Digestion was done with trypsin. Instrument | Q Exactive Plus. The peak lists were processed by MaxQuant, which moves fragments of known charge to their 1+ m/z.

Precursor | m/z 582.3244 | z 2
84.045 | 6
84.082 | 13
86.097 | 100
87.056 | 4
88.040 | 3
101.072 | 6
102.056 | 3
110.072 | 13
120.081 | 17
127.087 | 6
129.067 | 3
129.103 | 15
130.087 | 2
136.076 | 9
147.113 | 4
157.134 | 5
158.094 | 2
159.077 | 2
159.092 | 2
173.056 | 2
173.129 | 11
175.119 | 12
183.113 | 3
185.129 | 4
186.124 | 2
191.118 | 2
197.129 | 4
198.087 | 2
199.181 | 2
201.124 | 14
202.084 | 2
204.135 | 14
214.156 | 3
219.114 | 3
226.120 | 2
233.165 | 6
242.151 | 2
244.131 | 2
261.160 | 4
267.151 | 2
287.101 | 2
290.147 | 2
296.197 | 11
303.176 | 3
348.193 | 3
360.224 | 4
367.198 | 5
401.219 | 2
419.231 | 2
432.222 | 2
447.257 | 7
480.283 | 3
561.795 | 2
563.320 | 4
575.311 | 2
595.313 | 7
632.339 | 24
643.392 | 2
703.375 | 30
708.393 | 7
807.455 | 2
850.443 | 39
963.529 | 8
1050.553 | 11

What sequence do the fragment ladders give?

A neutral mass of 1162.634 Da follows from the precursor at m/z 582.3244 with charge 2+.

From a start of water plus a proton (19.018), the y ions read from the C-terminal end:
y1 147.113: +128.095 = K
y2 204.135: +57.022 = G
y? 360.224: +156.089 = possibly R, or G + V (order not shown)
y? 447.257: +87.033 = S
y? 575.311: +128.054 = Q
y? 632.339: +57.028 = G
y? 703.375: +71.036 = A
y? 850.443: +147.068 = F
y? 963.529: +113.086 = L/I
y? 1050.553: +87.024 = S
What is left from the last y ion to MH+: 113.09 = L/I

Together the steps give LSLFAGQS{156.089}GK, with each open stretch written as its mass. Each L may be isoleucine.

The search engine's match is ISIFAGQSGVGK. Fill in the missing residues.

156.089 = GV (calculated 156.090)
Total: 1162.635 Da calculated, 1162.634 Da from the precursor.

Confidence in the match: 0.99
Peak assignments: 147.113 is y1, 204.135 is y2, 360.224 is y4, 447.257 is y5, 575.311 is y6, 632.339 is y7, 703.375 is y8, 850.443 is y9, 963.529 is y10, 1050.553 is y11, 201.124 is b2, 129.103 is y1-H2O, 130.087 is y1-NH3, 186.124 is y2-H2O, 183.113 is b2-H2O, 296.197 is b3-H2O, 173.129 is a2, 129.067 is AG internal, 191.118 is FA-CO internal, 219.114 is FA internal, 226.120 is SGV-H2O internal, 233.165 is IF-CO internal, 244.131 is SGV internal, 261.160 is IF internal, 348.193 is SIF internal, 419.231 is SIFA internal, 84.045 is immonium Q-NH3, 84.082 is immonium K-NH3, 86.097 is immonium L/I, 101.072 is immonium Q, 120.081 is immonium F